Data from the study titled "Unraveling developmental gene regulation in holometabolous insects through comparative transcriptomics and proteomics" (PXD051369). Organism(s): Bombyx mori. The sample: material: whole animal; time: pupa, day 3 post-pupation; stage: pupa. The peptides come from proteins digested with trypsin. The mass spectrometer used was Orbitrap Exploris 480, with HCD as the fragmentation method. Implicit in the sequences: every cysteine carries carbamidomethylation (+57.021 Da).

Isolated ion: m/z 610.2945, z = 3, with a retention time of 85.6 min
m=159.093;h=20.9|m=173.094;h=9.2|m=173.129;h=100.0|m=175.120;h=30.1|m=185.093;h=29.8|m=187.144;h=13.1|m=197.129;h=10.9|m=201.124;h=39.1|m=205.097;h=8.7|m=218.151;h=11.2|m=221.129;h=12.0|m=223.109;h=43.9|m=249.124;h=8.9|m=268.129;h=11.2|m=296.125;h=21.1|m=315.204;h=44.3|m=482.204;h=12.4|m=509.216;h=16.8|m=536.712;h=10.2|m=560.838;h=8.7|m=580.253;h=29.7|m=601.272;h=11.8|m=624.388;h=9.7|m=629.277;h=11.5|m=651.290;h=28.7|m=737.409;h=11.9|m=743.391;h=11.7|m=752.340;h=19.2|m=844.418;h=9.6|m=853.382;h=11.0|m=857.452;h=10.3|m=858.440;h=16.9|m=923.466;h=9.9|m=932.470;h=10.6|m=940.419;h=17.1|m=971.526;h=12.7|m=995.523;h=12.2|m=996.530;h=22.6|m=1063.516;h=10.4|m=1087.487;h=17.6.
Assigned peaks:
y1: 175.120
y4: 509.216
y5: 580.253
y6: 651.290
y7: 752.340
y8: 853.382
y9: 940.419
y10: 1087.487
b2: 201.124
a2: 173.129
TA internal: 173.094
imm(W): 159.093
Peptide matches:
1) TVAGGAWVFSTTAASSCR (prob. 0.99)
PTMs: only the fixed ones
Chemical formula: C78H121N23O26S
Monoisotopic mass: 1827.8574 Da
Mass error: +2.3 ppm
Bond coverage: 9 of 17
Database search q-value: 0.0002
Protein's organism: Bombyx mori
Precursor neutral mass: 1827.862 Da